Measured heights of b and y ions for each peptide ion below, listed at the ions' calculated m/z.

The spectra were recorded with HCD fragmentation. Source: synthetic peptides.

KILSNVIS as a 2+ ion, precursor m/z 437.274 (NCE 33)
  106.05 [320] (y(1))
  219.13 [170] (y(2))
  242.19 [30] (b(2))
  355.27 [110] (b(3))
  442.30 [70] (b(4))
  556.35 [450] (b(5))
  655.41 [1000] (b(6))
  768.50 [30] (b(7))

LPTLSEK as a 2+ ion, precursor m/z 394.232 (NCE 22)
  147.11 [20] (y(1))
  211.14 [70] (b(2))
  276.16 [10] (y(2))
  312.19 [10] (b(3))
  337.69 [1000] (y(6)++)
  363.19 [30] (y(3))
  476.27 [40] (y(4))
  577.32 [220] (y(5))
  674.37 [390] (y(6))

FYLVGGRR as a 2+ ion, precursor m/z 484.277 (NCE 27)
  175.12 [390] (y(1))
  223.14 [20] (y(4)++)
  272.67 [130] (y(5)++)
  311.14 [1000] (b(2))
  329.21 [530] (y(6)++)
  331.22 [20] (y(2))
  388.24 [70] (y(3))
  410.74 [340] (y(7)++)
  424.22 [470] (b(3))
  445.26 [580] (y(4))
  523.29 [40] (b(4))
  544.33 [550] (y(5))
  657.42 [520] (y(6))
  793.44 [200] (b(7))
  820.48 [40] (y(7))

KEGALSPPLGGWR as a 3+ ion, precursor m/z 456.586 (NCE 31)
  175.12 [80] (y(1))
  258.14 [30] (b(2))
  293.66 [20] (b(6)++)
  342.19 [90] (b(7)++)
  343.19 [260] (y(6)++)
  386.20 [50] (b(4))
  390.72 [20] (b(8)++)
  391.72 [660] (y(7)++)
  418.22 [70] (y(3))
  475.24 [650] (y(4))
  499.29 [110] (b(5))
  586.32 [590] (b(6))
  588.33 [420] (y(5))
  683.37 [90] (b(7))
  685.38 [1000] (y(6))
  782.43 [90] (y(7))

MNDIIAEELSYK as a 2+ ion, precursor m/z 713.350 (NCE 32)
  147.11 [100] (y(1))
  246.09 [250] (b(2))
  310.18 [100] (y(2))
  361.12 [1000] (b(3))
  397.21 [220] (y(3))
  474.20 [160] (b(4))
  510.29 [150] (y(4))
  639.33 [120] (y(5))
  768.38 [170] (y(6))
  839.41 [610] (y(7))
  952.50 [680] (y(8))
  1065.58 [140] (y(9))
  1180.61 [180] (y(10))
  1294.65 [70] (y(11))

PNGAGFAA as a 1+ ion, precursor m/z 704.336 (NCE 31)
  161.09 [130] (y(2))
  212.10 [440] (b(2))
  269.12 [1000] (b(3))
  340.16 [500] (b(4))
  397.18 [150] (b(5))
  493.24 [160] (y(6))
  544.25 [400] (b(6))
  615.29 [200] (b(7))

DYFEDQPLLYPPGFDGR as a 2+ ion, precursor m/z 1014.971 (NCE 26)
  232.14 [50] (y(2))
  279.10 [60] (b(2))
  347.17 [20] (y(3))
  426.17 [50] (b(3))
  551.26 [20] (y(5))
  555.21 [40] (b(4))
  648.31 [50] (y(6))
  670.24 [40] (b(5))
  745.36 [1000] (y(7))
  798.29 [50] (b(6))
  908.43 [250] (y(8))
  1008.43 [30] (b(8))
  1021.51 [60] (y(9))
  1121.52 [50] (b(9))
  1134.59 [20] (y(10))
  1231.65 [260] (y(11))
  1284.58 [50] (b(10))
  1359.71 [20] (y(12))
  1474.73 [20] (y(13))

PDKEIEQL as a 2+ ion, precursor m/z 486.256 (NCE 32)
  132.10 [627] (y(1))
  213.09 [319] (b(2))
  260.16 [192] (y(2))
  341.18 [521] (b(3))
  356.68 [170] (b(6)++)
  389.20 [138] (y(3))
  420.71 [170] (b(7)++)
  470.22 [1000] (b(4))
  583.31 [649] (b(5))
  712.35 [660] (b(6))
  759.42 [138] (y(6))
  840.41 [309] (b(7))
  874.45 [277] (y(7))

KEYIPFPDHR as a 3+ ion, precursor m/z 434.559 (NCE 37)
  175.12 [230] (y(1))
  258.14 [150] (b(2))
  262.63 [70] (y(4)++)
  312.18 [1000] (y(2))
  421.21 [70] (b(3))
  427.20 [60] (y(3))
  438.24 [20] (b(7)++)
  524.26 [290] (y(4))
  534.29 [310] (b(4))
  631.34 [20] (b(5))
  671.33 [30] (y(5))
  768.38 [30] (y(6))